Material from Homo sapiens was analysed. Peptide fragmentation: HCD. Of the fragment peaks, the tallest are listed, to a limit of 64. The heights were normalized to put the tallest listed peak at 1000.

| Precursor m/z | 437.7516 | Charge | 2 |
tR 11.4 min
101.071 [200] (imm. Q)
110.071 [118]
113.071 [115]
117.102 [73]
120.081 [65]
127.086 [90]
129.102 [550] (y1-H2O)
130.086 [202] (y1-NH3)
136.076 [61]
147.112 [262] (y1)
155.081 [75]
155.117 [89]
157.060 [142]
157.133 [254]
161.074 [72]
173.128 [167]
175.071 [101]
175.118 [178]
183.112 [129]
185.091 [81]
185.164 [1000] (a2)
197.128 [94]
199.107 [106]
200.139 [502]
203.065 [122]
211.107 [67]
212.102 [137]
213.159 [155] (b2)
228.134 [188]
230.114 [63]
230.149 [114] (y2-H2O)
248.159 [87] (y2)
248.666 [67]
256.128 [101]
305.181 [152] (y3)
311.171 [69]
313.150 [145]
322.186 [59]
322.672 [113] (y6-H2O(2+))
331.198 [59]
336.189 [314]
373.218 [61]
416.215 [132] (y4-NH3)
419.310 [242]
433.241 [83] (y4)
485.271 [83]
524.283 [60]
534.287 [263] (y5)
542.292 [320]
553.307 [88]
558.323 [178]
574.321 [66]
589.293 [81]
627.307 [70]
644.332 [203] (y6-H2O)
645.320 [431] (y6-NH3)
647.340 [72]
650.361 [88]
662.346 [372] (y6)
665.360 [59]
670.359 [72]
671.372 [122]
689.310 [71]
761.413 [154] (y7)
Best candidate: LVQTQGTK (high)
Modifications: none
Chemical formula: C37H67N11O13
Calculated monoisotopic mass: 873.4920 Da
Precursor mass error: -3.8 ppm
Protein match: Probable helicase with zinc finger domain (HELZ, P42694)
Residues: 544-551
Measured neutral mass: 873.489 Da
Order not fixed by the main ion series: none